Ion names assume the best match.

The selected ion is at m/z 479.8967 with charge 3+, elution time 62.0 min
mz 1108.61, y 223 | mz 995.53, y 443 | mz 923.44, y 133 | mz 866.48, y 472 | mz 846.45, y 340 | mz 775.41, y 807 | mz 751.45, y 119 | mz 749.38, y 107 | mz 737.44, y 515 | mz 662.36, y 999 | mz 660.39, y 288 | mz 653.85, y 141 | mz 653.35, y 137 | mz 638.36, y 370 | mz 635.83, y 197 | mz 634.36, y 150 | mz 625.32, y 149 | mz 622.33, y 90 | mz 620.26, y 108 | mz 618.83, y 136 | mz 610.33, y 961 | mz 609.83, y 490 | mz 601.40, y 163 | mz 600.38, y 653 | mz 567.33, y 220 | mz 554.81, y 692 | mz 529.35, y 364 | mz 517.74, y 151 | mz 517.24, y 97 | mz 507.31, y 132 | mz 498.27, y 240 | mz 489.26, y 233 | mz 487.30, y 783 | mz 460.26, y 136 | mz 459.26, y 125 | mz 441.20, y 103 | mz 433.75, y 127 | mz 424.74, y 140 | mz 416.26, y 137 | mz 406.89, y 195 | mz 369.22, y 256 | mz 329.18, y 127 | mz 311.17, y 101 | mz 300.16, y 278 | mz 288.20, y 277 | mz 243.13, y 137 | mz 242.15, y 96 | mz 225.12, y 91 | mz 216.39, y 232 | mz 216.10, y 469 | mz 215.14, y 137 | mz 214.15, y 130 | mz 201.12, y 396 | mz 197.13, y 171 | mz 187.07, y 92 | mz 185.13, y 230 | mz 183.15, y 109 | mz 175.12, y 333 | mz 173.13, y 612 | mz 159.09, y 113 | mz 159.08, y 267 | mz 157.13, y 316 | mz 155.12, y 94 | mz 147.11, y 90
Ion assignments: y1+ 175.12, a2+ 159.08, y8-NH3++ 517.74, y7+ 923.44, y4+ 507.31, Imm-W 159.09, y8-H2O++ 517.24, b2+ 187.07, y5+ 622.33
Possible peptides:
#1 DASLQDWDFGKR [0.80]
Measured neutral mass: 1436.668 Da
Probably co-isolated: LSQLEEHLAQLR/3 at m/z 479.60, with b2+ 201.12, y2+ 288.20, b3+ 329.18, y3+ 416.26, y4+ 487.30, y5+ 600.38, y6+ 737.44, y7+ 866.48, y8+ 995.53, y9+ 1108.61

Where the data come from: The sample was obtained from Bos taurus. Sample conditions: material: testes parenchyma. Digestion enzyme: trypsin. Which instrument and fragmentation? Q Exactive and HCD.